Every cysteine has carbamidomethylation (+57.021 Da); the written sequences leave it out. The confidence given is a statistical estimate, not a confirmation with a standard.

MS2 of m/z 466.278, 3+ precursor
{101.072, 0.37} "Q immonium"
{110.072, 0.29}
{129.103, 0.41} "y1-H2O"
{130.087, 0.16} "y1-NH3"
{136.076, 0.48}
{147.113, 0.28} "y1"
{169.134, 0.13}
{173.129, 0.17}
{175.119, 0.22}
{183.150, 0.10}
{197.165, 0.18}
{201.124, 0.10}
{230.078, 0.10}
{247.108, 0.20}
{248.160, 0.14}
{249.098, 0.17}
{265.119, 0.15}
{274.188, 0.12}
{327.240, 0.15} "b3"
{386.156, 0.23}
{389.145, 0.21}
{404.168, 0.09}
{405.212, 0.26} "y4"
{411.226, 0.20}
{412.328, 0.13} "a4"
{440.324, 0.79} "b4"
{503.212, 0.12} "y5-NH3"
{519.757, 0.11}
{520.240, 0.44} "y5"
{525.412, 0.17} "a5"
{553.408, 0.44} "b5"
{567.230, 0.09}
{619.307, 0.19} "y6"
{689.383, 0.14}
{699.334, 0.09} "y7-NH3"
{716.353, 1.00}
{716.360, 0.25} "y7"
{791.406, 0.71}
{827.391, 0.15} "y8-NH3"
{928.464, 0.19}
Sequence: KVVIIQPVDNGSK
Probability correct: 99%
Bond coverage: 8 of 12 | Protein match: 60S ribosomal protein L27 (SMACR_02509, A0A8S8ZN93) | Position in protein: 21-33 | Organism: Sordaria macrospora | Precursor neutral mass: 1395.812 Da | Order taken from the database: K1-V3, N10-S12

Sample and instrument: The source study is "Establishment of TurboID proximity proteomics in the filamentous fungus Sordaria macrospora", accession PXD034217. The sample comes from Sordaria macrospora. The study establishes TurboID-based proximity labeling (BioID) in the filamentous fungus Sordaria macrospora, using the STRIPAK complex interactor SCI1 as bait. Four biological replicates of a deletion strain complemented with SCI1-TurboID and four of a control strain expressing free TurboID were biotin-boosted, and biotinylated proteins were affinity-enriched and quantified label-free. Digestion was done with trypsin. For these measurements the instrument was Q Exactive HF. These are deconvoluted peaks, so an ion of higher charge, the precursor included, can appear at its 1+ m/z.